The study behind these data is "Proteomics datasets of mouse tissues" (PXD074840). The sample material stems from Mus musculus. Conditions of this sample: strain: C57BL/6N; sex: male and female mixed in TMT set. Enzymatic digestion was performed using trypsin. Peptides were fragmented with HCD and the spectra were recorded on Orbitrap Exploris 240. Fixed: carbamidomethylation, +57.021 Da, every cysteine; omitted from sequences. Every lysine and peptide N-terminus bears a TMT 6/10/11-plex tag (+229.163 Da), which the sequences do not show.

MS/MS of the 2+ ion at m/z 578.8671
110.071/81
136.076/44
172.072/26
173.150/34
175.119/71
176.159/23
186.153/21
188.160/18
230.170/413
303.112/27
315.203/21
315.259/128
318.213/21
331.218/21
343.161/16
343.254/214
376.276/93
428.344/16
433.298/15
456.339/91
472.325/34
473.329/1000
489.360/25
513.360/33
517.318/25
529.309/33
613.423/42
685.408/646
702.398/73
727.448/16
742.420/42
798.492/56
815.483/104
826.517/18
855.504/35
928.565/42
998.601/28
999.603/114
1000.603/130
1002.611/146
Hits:
1. TVSPALIAR: 99%
Mods: only the fixed ones
Molecular formula: C49[13C]4H94N13[15N]O14
Theoretical neutral mass: 1155.7178 Da
Mass error: +1.6 ppm
Share of listed intensity explained: 32%
Species: Mus musculus
Precursor neutral mass: 1155.720 Da
Peak annotations: {"685.41": "b5", "230.17": "whole tag", "175.12": "y1", "798.49": "b6", "472.33": "y4", "517.32": "b3", "331.22": "b1", "826.52": "y8", "727.45": "y7"}